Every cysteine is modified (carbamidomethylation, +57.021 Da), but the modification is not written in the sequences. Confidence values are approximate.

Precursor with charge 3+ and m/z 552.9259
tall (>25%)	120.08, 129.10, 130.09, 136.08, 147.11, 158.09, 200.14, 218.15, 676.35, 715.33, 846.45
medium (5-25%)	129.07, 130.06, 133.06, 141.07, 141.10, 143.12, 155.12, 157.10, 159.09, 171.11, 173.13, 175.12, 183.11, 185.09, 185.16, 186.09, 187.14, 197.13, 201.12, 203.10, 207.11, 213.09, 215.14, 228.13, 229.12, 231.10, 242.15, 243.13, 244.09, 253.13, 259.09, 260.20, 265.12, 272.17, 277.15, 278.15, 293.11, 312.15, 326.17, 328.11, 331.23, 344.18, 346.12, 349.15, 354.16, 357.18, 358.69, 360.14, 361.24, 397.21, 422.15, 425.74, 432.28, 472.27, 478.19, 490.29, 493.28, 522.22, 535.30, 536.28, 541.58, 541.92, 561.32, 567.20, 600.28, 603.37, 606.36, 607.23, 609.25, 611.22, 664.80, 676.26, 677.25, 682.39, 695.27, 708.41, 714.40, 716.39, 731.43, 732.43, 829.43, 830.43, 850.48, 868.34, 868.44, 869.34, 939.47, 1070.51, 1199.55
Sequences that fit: no confident match
Precursor neutral mass: 1655.756 Da

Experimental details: Source species: Mus musculus. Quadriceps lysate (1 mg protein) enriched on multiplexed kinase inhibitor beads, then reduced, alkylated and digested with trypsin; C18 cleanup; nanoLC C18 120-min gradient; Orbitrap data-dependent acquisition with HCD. Conditions of this sample: strain: C57BL/6J; material: quadriceps muscle; extract: multiplexed kinase inhibitor bead enrichment. Enzymatic digestion was performed using trypsin. Which instrument and fragmentation? Q Exactive HF and HCD.